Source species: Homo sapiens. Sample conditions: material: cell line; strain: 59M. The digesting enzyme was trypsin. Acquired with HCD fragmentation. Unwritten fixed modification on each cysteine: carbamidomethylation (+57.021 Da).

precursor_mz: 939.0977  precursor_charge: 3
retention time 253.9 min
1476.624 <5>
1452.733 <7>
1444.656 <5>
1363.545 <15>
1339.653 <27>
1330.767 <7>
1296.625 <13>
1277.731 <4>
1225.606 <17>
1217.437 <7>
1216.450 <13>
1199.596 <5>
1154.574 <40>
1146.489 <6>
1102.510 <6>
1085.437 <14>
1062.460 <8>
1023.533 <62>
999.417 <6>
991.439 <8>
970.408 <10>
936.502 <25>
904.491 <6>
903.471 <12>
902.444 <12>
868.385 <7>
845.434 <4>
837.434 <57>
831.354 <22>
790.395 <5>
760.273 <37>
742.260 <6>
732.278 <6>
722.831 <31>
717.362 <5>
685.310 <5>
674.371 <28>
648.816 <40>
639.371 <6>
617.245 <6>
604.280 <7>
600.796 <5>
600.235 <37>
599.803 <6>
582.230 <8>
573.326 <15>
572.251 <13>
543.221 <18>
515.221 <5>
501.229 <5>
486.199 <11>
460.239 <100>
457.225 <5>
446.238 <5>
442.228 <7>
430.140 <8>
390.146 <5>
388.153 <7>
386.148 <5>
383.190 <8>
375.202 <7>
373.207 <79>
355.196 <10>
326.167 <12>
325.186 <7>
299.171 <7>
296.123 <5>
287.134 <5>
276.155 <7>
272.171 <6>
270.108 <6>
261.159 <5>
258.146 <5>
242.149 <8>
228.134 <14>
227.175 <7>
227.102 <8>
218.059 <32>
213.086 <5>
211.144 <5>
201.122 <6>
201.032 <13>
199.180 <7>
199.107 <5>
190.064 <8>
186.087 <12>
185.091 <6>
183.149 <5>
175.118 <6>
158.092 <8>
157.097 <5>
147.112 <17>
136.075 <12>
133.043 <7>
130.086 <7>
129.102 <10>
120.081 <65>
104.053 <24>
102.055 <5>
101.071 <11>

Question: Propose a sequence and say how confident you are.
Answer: GCPDGLCPLDMFLNAMSVYTLSPEK
Reliability: 0.99

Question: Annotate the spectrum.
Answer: 102.055: immonium E, 104.053: immonium M, 120.081: immonium F, 129.102: y(1)-H2O+, 130.086: y(1)-NH3+, 133.043: immonium C(cam), 136.075: immonium Y, 147.112: y(1)+, 157.097: int(SP-CO), 158.092: int(NA-CO), 183.149: int(PL-CO), 185.091: int(SP), 186.087: int(NA), 190.064: a(2)+, 199.107: int(PE-CO), 201.122: int(LS), 211.144: int(PL), 213.086: int(PD), 218.059: b(2)+, 227.102: int(PE), 228.134: int(LN), 258.146: y(2)-H2O+, 261.159: int(FL), 270.108: int(PDG), 276.155: y(2)+, 299.171: int(LNA), 355.196: y(3)-H2O+, 373.207: y(3)+, 375.202: int(FLN), 383.190: int(PDGL), 430.140: b(4)+, 442.228: y(4)-H2O+, 446.238: int(FLNA), 460.239: y(4)+, 486.199: int(CPLD), 543.221: int(PDGLC), 573.326: y(5)+, 582.230: b(6)-H2O+, 604.280: int(PLDMF), 674.371: y(6)+, 717.362: int(PLDMFL), 732.278: a(7)+, 742.260: b(7)-H2O+, 760.273: b(7)+, 837.434: y(7)+, 936.502: y(8)+, 970.408: b(9)+, 1023.533: y(9)+, 1085.437: b(10)+, 1154.574: y(10)+, 1225.606: y(11)+, 1339.653: y(12)+, 1363.545: b(12)+, 1452.733: y(13)+, 1476.624: b(13)+